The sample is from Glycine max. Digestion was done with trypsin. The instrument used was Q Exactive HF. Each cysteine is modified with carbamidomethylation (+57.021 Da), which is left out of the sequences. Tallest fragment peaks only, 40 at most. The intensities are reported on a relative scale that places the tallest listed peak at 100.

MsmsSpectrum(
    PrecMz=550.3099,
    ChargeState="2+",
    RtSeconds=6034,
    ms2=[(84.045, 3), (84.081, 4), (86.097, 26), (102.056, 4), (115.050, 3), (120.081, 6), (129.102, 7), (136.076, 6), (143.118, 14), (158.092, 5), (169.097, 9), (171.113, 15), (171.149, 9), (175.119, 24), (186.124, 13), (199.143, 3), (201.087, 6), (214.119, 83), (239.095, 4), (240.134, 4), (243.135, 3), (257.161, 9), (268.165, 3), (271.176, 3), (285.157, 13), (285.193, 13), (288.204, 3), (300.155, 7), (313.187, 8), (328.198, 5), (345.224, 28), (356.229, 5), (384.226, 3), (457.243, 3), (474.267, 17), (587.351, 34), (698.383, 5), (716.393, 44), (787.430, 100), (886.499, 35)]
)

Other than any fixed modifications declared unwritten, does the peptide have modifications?
None.

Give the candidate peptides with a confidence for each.
GGVVAELEGLR - 0.99

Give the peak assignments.
mz,ion
84.045,Imm-E-H2O
86.097,Imm-L/I
102.056,Imm-E
115.050,b2
143.118,VA-CO internal
158.092,y1-NH3
171.113,VA internal
171.149,VV-CO internal
175.119,y1
186.124,a3
199.143,VV internal
201.087,AE internal
214.119,b3
243.135,EL internal
271.176,y2-NH3
285.193,a4
288.204,y2
300.155,VAE internal
313.187,b4
328.198,y3-NH3
345.224,y3
356.229,a5
384.226,b5
457.243,y4-NH3
474.267,y4
587.351,y5
698.383,y6-H2O
716.393,y6
787.430,y7
886.499,y8